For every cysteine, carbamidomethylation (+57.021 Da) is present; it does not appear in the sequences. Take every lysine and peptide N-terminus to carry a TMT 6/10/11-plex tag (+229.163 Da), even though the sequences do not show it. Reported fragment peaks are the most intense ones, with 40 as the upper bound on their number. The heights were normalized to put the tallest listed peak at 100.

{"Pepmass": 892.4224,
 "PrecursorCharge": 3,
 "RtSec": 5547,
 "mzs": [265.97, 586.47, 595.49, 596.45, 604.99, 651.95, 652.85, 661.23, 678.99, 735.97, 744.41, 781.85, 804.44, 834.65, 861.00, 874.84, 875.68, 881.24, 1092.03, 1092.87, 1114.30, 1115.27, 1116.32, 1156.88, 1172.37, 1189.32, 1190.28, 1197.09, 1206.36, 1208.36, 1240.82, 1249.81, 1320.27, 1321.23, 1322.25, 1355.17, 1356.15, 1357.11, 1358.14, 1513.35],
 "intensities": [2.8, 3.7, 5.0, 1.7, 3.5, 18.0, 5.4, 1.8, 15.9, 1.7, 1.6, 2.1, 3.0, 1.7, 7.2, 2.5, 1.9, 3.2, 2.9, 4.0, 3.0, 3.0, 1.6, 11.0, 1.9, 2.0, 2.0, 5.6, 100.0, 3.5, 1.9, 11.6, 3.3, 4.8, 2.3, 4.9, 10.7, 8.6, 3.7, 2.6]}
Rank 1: TLSQSSESGTLPSGPPGHTMEVSC
Posterior probability: 0.90
Modified residues: only the fixed ones | Calculated monoisotopic mass: 2674.2417 Da | Protein's organism: Mus musculus
Fragment ions:
ion	m/z
y2	265.97
y10	1114.30
b11	1320.27
y13	1355.17

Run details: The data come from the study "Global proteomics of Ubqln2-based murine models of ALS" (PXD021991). The study's record names Homo sapiens and Mus musculus. The sample: material: hippocampus; tmt channels: Ubqln2 knockout and wild type littermates mixed; method: TMT10-plex SPS-MS3, Orbitrap Fusion; fraction: 11. Digestion of the proteins employed trypsin. Fragmented by CID. Fragment m/z values are accurate only to about 0.5.